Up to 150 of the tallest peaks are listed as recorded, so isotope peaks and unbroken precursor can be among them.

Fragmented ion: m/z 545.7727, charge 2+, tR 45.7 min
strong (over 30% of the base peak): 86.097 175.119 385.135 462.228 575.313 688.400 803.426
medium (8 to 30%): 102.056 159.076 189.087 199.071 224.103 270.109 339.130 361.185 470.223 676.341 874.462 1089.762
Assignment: ESADLLTADR [0.99]
Mods: none; Error: +0.6 ppm; Share of listed intensity explained: 92%; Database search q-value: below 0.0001
Assigned peaks: y(1) 175.119; y(3) 361.185; y(4) 462.228; y(5) 575.313; y(6) 688.400; y(7) 803.426; y(8) 874.462; b(2)-H2O 199.071; b(3)-H2O 270.109; b(4)-H2O 385.135; a(1) 102.056; a(2) 189.087; internal-SA 159.076; imm. L/I 86.097

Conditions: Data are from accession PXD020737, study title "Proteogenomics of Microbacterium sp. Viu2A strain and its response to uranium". Taxonomy: Microbacterium sp. Proteins were cut into peptides with trypsin. Note that the instrument was Q Exactive HF.